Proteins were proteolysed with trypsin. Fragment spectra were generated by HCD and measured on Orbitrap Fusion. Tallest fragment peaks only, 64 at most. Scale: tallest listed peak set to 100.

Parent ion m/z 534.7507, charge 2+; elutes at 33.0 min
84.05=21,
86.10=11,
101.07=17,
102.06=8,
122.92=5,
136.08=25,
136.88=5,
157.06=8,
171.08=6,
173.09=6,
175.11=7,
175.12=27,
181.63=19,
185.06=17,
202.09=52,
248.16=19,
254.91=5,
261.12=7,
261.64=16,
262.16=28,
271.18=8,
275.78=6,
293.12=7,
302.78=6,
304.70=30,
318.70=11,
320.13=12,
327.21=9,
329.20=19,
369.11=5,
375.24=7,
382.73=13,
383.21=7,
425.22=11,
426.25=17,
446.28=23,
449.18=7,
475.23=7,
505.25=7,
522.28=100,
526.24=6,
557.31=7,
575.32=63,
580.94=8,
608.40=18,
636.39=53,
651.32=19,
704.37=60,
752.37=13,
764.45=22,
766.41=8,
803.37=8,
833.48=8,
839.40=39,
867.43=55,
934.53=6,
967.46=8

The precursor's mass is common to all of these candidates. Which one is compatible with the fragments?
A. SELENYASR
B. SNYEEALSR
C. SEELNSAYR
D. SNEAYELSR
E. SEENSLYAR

The answer is B, SNYEEALSR.

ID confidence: confident
Annotation: y1 = 175.12; y2 = 262.16; y3 = 375.24; y4 = 446.28; y5 = 575.32; y6 = 704.37; y7 = 867.43; b2 = 202.09; y5-H2O = 557.31; y7-H2O++ = 425.22; b2-NH3 = 185.06; immonium E-H2O = 84.05; immonium L/I = 86.10; immonium E = 102.06; immonium Y = 136.08
Another precursor seems to contribute: ATRPPLQSTEPYSR, charge 3, m/z 534.95; its peaks: b3 = 329.20; b4 = 426.25; y4 = 522.28; b6 = 636.39; y5 = 651.32; y6 = 752.37; b7 = 764.45; y7 = 839.40; y8 = 967.46